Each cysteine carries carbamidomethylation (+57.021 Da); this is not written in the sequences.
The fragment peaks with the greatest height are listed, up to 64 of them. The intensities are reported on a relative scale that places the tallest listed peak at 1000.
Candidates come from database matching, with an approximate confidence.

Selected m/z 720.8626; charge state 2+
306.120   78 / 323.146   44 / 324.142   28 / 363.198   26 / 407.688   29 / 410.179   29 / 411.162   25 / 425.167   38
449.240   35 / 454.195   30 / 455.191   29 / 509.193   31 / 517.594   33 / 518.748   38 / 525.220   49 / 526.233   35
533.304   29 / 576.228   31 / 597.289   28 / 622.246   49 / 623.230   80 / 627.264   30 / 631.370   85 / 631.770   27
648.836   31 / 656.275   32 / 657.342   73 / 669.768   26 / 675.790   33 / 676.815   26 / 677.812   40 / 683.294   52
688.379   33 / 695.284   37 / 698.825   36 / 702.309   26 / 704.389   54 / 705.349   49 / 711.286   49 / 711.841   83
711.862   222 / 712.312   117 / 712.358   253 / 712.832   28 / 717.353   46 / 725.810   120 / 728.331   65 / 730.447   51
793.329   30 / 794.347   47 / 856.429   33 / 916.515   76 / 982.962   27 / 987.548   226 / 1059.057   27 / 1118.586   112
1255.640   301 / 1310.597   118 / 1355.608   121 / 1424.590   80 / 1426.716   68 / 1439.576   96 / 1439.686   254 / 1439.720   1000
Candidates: {"QGHMADAVETLIR": "99%"}
Molecular formula: C60H101N19O20S; Calculated monoisotopic mass: 1439.7191 Da; Error: -5.9 ppm; Intensity explained: 35%; Cleavages seen: 6 of 12; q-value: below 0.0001; From protein: Ribosomal-protein-S5-alanine acetyltransferase (CCNA_03508, A0A0H3CF45); Taxon: Caulobacter vibrioides; Precursor neutral mass: 1439.711 Da; Residues the ladder does not order: Q1-G2, D6-A7, E9-R13
Fragment ions:
mz,ion
306.120,b3-17
323.146,b3
454.195,b4
525.220,b5
622.246,b6-18
623.230,b6-17
631.370,y5
683.294,a7
711.286,b7
711.862,parent-18^2
712.358,parent-17^2
730.447,y6
793.329,b8-17
916.515,y8
987.548,y9
1118.586,y10
1255.640,y11

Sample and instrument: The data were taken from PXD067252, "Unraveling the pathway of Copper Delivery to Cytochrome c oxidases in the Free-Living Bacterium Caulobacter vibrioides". The sample comes from Caulobacter vibrioides NA1000. Conditions of this sample: strain: NA1000; material: whole cells. For digestion, trypsin was used. Data acquired on timsTOF Pro.